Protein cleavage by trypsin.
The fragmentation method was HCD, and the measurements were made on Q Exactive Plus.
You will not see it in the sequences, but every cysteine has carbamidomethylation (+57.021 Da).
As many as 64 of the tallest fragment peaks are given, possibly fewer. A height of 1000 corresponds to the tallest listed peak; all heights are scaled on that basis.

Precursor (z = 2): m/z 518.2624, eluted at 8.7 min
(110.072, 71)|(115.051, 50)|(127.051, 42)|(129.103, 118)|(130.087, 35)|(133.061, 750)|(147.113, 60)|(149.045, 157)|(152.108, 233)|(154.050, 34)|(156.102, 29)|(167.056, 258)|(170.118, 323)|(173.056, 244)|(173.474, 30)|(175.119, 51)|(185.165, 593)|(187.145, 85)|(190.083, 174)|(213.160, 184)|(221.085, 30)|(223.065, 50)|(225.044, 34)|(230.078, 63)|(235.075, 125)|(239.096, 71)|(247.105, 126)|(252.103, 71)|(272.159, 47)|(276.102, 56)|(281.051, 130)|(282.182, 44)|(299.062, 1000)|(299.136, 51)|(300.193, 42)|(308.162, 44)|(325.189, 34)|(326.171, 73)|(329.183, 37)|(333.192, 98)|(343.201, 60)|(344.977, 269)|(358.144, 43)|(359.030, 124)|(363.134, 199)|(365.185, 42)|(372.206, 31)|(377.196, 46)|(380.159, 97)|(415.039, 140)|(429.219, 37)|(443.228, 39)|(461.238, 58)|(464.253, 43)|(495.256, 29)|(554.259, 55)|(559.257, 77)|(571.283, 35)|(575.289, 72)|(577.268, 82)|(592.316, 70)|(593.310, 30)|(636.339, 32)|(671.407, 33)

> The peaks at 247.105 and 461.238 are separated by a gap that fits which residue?
The separation is 214.133, consistent with lysine (K) with hydroxyisobutyrylation at residue mass 214.132.

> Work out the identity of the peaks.
y1 +N (133.061), y2 +G (190.083), y3 +G (247.105), y4 +K[hydroxyisobutyryl] (461.238), b2 +VI (213.160), b3 +S (300.193), b5 +M[Oxidation]Q (575.289), y1-H2O (115.051), y2-NH3 (173.056), y3-NH3 (230.078), b3-H2O (282.182), b4-H2O (429.219), b8-H2O^2 (443.228), a2 (185.165), int K[hydroxyisobutyryl]GG (329.183), int SM[Oxidation]Q (363.134), int SM[Oxidation]QK[hydroxyisobutyryl] (577.268)

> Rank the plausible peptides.
VISM[Oxidation]QK[hydroxyisobutyryl]GGN (prob. 0.90)

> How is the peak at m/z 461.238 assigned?
The ion y4 accounts for m/z 461.238: the last 4 residues (KGGN), charge 1+.